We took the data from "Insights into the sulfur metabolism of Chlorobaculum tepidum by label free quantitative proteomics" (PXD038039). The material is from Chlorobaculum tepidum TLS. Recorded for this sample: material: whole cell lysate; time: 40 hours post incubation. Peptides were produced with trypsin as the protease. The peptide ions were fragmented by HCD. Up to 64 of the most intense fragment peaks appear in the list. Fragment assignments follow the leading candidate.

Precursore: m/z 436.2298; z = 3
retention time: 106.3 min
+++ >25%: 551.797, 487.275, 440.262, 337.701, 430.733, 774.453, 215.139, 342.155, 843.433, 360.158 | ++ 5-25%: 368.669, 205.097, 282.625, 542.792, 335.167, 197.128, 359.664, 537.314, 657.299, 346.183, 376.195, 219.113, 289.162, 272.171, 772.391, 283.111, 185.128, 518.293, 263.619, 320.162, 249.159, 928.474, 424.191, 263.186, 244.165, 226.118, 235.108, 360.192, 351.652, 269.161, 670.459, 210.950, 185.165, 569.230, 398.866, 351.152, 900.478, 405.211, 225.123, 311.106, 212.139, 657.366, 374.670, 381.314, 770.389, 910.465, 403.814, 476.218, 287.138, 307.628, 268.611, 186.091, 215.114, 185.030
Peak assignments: y3 +TER at 405.21; y4 +L at 518.29; y5²⁺ +R at 337.70; y7²⁺ +AD at 430.73; y8²⁺ +L at 487.28; y9²⁺ +E at 551.80; b2 +GF at 205.10; y2-NH3 at 287.14; y5-NH3 at 657.37; y6-NH3 at 772.39; y7-NH3 at 843.43; y9-H2O²⁺ at 542.79
Likeliest peptide: GFELADRLTER
Match probability: 99%
Other candidates: none close
Mods: none
Molecular formula: C56H91N17O19
Theoretical neutral mass: 1305.6677 Da
Mass error: -0.1 ppm
Share of listed intensity explained: 34%
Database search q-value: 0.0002
Source protein: Translation initiation factor IF-3 (infC, Q8KAM9)
Protein's organism: Chlorobaculum tepidum
Neutral mass: 1305.668 Da
Stretches of unproven order: G1-F2, A5-D6, T9-R11